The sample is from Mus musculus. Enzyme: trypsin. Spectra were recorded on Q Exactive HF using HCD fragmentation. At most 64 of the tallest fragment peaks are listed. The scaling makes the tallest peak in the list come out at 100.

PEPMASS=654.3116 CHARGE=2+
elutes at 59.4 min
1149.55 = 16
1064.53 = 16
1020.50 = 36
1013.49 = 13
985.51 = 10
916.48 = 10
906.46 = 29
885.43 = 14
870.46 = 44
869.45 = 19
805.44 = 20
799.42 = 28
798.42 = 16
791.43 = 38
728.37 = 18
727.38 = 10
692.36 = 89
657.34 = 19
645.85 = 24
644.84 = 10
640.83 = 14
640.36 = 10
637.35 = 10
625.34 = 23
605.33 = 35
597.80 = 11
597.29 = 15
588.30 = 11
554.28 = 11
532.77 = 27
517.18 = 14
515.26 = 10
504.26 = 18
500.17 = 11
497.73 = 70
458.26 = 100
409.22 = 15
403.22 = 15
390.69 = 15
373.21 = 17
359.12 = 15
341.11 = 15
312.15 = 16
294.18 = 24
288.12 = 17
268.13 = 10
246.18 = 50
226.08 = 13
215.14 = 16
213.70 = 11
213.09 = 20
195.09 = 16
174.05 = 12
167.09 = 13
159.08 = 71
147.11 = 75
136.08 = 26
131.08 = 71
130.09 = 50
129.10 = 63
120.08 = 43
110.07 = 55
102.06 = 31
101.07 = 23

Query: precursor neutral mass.
From (m/z − 1.00728) × 2 we get 1306.609 Da.

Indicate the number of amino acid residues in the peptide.
Residues: 12.

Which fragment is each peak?
y4: 458.26
y6: 692.36
y1: 147.11
b2: 159.08
a2: 131.08
y1-H2O: 129.10
y2: 246.18
y1-NH3: 130.09
imm(F): 120.08
y7: 791.43
y9: 1020.50
y5: 605.33
imm(E): 102.06
y8: 906.46
internal PD: 213.09
b3: 288.12
y10: 1149.55
internal PDV: 312.15
internal END-H2O: 341.11
internal END: 359.12
b5: 517.18
b5-NH3: 500.17

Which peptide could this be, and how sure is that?
1) SAENDVSFPDVK, probability 0.99

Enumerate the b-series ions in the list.
b2, b3 and b5.